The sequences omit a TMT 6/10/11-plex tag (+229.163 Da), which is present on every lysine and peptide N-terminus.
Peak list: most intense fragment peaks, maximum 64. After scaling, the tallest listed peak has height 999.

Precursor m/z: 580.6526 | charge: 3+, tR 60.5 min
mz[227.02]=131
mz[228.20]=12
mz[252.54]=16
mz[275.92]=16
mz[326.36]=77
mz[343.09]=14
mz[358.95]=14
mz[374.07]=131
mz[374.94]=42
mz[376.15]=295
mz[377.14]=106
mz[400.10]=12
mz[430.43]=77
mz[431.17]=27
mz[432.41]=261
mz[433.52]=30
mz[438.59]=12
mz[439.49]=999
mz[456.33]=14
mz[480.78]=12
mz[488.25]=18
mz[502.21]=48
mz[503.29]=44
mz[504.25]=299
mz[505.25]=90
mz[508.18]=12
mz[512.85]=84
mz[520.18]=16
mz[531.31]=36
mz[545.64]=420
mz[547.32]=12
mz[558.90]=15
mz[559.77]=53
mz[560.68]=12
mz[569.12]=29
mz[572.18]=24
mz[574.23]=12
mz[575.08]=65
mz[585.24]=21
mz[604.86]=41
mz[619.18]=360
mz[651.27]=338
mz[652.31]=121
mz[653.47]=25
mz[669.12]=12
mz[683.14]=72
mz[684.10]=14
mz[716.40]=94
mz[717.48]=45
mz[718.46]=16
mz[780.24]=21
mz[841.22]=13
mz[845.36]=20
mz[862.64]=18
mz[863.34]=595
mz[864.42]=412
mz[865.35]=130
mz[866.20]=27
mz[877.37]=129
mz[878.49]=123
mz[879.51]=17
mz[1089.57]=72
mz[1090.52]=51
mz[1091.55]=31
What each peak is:
- y5 2+, 439.49
- b5, 863.34
- b7 2+, 545.64
- b5 isotope, 864.42
- b8 2+, 619.18
- y3, 651.27
- y2, 504.25
- y1, 376.15
- b5 2+, 432.41
- y5, 877.37
- y3 isotope, 652.31
- y1 isotope, 377.14
- b4, 716.40
- y2 isotope, 505.25
- y6 2+, 512.85
- b7, 1089.57
- b7 isotope, 1090.52
- b4 isotope, 717.48
- y4, 780.24
- b3, 585.24
Putative peptide: IIEMM(ox)PEFQK
Confidence in the match: 0.98
Chemical formula: C73[13C]8H132N14[15N]2O21S2; Explained intensity: 75%; Bond coverage: 7 of 9; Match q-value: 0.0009; Protein match: Cytosolic 5'-nucleotidase 3A (NT5C3A, Q9H0P0); Position in protein: 48-57; Organism: Homo sapiens; Residues the ladder does not order: I1-E3

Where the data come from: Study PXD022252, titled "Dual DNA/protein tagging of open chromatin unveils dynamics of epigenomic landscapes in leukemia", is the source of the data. Sample origin: Homo sapiens. The sample: material: nuclear lysate; extract: streptavidin enrichment of biotin-tagged chromatin proteins. Digestion was done with trypsin. Note that the data were acquired on LTQ Orbitrap with CID fragmentation. MS2 resolution: low (0.5 m/z tolerance).